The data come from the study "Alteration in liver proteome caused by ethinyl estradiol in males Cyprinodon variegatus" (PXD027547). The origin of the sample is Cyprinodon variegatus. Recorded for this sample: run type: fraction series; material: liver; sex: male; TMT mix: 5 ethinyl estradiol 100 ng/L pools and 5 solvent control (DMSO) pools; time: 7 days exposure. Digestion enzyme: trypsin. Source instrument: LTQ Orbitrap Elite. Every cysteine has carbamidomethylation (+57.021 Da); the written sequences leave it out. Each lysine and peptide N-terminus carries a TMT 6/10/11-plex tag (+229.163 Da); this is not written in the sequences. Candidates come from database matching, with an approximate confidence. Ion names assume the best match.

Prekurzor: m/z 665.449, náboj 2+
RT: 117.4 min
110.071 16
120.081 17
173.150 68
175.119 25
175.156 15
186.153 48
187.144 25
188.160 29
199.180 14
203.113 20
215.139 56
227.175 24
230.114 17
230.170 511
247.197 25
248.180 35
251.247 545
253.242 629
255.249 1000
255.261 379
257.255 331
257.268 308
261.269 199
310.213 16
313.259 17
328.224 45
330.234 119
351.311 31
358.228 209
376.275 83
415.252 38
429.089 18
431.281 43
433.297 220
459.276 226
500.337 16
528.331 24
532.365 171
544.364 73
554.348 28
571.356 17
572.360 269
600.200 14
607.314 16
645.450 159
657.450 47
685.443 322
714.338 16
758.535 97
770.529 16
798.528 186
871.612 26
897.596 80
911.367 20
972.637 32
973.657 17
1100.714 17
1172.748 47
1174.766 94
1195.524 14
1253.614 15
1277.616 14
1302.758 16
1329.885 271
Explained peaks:
376.28,y1+ +K
433.30,y2+ +G
532.37,y3+ +V
645.45,y4+ +L
758.54,y5+ +L
871.61,y6+ +L
358.23,b1+ +Q
459.28,b2+ +T
572.36,b3+ +L
685.44,b4+ +L
798.53,b5+ +L
897.60,b6+ +V
554.35,b3-H2O+
330.23,a1+
431.28,a2+
544.36,a3+
657.45,a4+
770.53,a5+
1329.89,precursor+
310.21,int. TLL-H2O
328.22,int. TLL
230.17,intact tag
Proposed sequence: QTLLLVGK
Probability: 99%
Other possibilities: none
Mods: only the fixed ones | Calculated mass: 1328.8797 Da | Share of listed intensity explained: 43% | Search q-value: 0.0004 | Protein match: Microsomal triglyceride transfer protein (A0A3Q2CVG4) | Residues: 257-264 | Species: Cyprinodon variegatus | Observed mass: 1328.883 Da